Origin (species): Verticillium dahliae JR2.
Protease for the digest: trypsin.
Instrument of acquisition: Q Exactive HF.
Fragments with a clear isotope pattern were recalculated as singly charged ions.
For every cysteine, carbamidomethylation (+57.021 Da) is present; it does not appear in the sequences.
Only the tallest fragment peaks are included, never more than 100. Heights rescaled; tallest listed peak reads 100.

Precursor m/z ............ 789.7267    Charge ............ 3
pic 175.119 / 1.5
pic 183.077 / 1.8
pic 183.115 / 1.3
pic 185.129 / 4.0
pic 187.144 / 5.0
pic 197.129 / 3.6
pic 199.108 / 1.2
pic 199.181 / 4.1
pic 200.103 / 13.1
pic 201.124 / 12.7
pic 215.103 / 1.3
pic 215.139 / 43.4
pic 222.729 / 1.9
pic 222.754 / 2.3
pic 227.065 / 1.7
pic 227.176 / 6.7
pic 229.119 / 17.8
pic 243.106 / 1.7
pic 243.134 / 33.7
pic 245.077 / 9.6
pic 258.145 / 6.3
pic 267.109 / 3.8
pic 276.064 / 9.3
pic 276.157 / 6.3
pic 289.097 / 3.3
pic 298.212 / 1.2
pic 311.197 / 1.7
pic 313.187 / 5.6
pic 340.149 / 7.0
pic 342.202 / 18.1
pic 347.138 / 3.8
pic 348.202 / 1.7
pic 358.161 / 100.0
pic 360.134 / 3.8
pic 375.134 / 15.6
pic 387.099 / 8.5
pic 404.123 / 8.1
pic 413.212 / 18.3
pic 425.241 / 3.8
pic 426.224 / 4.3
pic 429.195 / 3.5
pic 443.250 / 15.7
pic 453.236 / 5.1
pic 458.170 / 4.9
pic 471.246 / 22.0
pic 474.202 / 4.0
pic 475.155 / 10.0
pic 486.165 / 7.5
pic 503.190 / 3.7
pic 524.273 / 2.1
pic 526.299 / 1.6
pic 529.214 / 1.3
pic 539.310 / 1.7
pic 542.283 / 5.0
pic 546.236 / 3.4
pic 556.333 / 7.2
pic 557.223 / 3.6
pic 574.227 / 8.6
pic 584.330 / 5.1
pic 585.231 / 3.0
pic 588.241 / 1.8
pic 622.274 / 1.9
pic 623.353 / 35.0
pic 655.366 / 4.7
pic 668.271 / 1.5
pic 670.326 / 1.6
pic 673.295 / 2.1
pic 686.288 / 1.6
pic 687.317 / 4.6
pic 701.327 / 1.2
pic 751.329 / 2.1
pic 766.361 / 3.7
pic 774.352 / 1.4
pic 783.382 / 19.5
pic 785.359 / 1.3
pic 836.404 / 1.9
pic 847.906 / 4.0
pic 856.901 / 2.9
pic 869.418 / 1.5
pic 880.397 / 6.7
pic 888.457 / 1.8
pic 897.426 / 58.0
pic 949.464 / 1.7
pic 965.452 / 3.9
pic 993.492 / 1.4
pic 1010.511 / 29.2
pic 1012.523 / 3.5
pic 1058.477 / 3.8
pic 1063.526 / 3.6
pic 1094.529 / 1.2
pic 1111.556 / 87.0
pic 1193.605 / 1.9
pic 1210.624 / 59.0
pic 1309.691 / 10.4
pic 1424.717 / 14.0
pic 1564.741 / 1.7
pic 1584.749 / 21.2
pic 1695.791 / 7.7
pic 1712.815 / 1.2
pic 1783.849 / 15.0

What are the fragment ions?
276.157 [y2 +EK] | 413.212 [y3 +H] | 526.299 [y4 +L] | 623.353 [y5 +P] | 783.382 [y6 +C] | 897.426 [y7 +N] | 1010.511 [y8 +I] | 1111.556 [y9 +T] | 1210.624 [y10 +V] | 1309.691 [y11 +V] | 1424.717 [y12 +D] | 1584.749 [y13 +C] | 1712.815 [y14 +Q] | 856.901 [y14++] | 1783.849 [y15 +A] | 243.134 [b2 +LE] | 358.161 [b3 +D] | 471.246 [b4 +L] | 584.330 [b5 +L] | 655.366 [b6 +A] | 1058.477 [b9 +QCD] | 258.145 [y2-H2O] | 766.361 [y6-NH3] | 880.397 [y7-NH3] | 993.492 [y8-NH3] | 1094.529 [y9-NH3] | 1193.605 [y10-NH3] | 1695.791 [y14-NH3] | 847.906 [y14-H2O++] | 340.149 [b3-H2O] | 453.236 [b4-H2O] | 215.139 [a2] | 443.250 [a4] | 556.333 [a5] | 183.115 [int. VT-H2O] | 185.129 [int. LA] | 199.181 [int. LL-CO] | 200.103 [int. AQ] | 201.124 [int. VT] | 215.103 [int. DV] | 227.065 [int. ED-H2O] | 227.176 [int. LL] | 229.119 [int. DL] | 245.077 [int. ED] | 267.109 [int. HE] | 276.064 [int. CD] | 289.097 [int. QC] | 298.212 [int. LLA] | 313.187 [int. LAQ] | 342.202 [int. DLL] | 348.202 [int. PLH] | 360.134 [int. AQC] | 375.134 [int. CDV] | 404.123 [int. QCD] | 474.202 [int. CDVV] | 503.190 [int. QCDV]

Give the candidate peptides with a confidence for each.
LEDLLAQCDVVTINCPLHEK
Assignment confidence: 0.99